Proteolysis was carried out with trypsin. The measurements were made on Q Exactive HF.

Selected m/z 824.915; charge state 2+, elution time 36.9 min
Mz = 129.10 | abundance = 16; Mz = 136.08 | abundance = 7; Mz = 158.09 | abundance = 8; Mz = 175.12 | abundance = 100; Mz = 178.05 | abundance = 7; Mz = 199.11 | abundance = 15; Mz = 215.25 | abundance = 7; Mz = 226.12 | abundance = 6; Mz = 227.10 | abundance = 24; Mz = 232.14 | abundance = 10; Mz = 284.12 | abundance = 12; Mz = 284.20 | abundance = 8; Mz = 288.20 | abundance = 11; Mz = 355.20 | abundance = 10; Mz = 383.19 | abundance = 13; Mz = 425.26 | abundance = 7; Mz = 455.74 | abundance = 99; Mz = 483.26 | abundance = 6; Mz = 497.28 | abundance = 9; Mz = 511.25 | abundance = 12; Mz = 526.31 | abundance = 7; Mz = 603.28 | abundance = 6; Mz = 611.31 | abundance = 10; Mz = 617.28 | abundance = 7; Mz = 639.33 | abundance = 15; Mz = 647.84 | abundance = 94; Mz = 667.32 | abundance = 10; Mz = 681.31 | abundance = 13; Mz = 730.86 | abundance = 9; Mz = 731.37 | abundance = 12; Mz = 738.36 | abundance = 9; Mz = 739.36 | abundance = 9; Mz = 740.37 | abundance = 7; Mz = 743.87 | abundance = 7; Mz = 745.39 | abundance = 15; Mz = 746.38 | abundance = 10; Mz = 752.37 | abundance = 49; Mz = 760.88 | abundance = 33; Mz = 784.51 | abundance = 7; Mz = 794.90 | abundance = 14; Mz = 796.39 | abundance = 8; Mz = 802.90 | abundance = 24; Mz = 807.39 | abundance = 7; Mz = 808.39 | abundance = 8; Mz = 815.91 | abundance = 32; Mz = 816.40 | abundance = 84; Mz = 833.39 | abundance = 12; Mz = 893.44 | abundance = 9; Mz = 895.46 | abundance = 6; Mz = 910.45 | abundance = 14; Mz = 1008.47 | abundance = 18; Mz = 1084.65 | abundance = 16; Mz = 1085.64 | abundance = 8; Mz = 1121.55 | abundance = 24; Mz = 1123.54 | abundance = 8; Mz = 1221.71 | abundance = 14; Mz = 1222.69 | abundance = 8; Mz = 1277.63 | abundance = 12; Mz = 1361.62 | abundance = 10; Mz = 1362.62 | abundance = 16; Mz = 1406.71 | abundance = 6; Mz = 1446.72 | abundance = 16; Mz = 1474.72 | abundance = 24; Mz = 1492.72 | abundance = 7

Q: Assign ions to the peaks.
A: 158.09 [y1-NH3], 175.12 [y1], 199.11 [int. PE-CO], 226.12 [b3], 227.10 [int. PE], 284.12 [int. PEG], 288.20 [y2], 383.19 [int. PEGV], 425.26 [y3], 483.26 [a6], 511.25 [b6], 526.31 [y4], 639.33 [y10-NH3 2+], 647.84 [y10 2+], 681.31 [b12 2+], 739.36 [b8], 752.37 [y12-NH3 2+], 760.88 [y12 2+], 796.39 [y13 2+], 815.91 [prec-H2O 2+], 816.40 [prec-NH3 2+], 893.44 [y6-NH3], 895.46 [b9], 910.45 [y6], 1008.47 [y7-NH3], 1121.55 [y8-NH3], 1277.63 [y10-NH3], 1361.62 [b12], 1362.62 [b12 M+1], 1474.72 [b13]

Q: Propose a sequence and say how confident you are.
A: GAPEGVIDRC(nem)THIR
Estimated confidence: 99%

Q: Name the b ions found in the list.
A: b3, b6, b8, b9, b12 and b13.